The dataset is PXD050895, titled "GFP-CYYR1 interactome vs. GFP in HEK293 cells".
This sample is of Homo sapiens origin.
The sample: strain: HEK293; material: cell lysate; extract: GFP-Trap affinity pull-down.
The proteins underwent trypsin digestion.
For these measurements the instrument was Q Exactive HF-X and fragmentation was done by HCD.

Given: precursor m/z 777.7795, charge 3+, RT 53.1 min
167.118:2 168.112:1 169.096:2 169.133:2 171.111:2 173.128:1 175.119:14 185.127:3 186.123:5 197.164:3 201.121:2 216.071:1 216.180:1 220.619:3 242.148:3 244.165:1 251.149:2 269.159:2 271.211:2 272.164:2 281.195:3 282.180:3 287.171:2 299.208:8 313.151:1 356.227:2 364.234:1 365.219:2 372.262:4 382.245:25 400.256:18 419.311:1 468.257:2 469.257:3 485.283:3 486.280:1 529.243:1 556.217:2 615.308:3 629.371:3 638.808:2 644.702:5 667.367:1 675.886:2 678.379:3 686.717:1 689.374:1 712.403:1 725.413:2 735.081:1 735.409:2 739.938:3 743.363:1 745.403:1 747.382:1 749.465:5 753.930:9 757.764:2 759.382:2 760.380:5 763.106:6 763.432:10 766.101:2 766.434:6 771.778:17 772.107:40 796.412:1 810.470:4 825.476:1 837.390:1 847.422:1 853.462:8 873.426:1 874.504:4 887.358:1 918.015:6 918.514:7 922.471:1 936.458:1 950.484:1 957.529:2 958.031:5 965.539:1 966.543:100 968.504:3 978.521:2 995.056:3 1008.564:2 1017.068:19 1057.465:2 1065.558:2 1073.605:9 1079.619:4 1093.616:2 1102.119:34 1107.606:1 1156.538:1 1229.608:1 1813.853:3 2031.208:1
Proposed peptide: KGLTPSQIGVILRDSHGVAQVR (firm, 99%)
Modifications: none
Mass error: -0.7 ppm
Cleavages seen: 16 of 21
Taxon: Homo sapiens
Precursor neutral mass: 2330.317 Da
Order not fixed by the main ion series: I11-R13, G17-A19, Q20-V21
Peak assignments:
* 168.112 = b2-H2O
* 169.096 = b2-NH3
* 171.111 = int(GL)
* 175.119 = y1
* 186.123 = b2
* 242.148 = int(QI)
* 271.211 = a3
* 281.195 = b3-H2O
* 282.180 = b3-NH3
* 299.208 = b3
* 313.151 = int(PSQ)
* 372.262 = a4
* 382.245 = b4-H2O
* 400.256 = b4
* 629.371 = y6
* 667.367 = y12-NH3++
* 675.886 = y12++
* 678.379 = y19+++
* 712.403 = b7
* 725.413 = y13++
* 735.081 = y21+++
* 735.409 = y21+++ isotope
* 739.938 = b14++
* 753.930 = y14++
* 766.434 = y7
* 771.778 = p-H2O+++
* 772.107 = p-NH3+++
* 810.470 = y15++
* 825.476 = b8
* 853.462 = y8
* 874.504 = y16++
* 918.015 = y17++
* 918.514 = y17++ isotope
* 950.484 = y9-H2O
* 957.529 = y18-H2O++
* 958.031 = y18-NH3++
* 965.539 = b19++
* 966.543 = y18++
* 968.504 = y9
* 1008.564 = y19-NH3++
* 1017.068 = y19++
* 1073.605 = y20++
* 1093.616 = y21-NH3++
* 1102.119 = y21++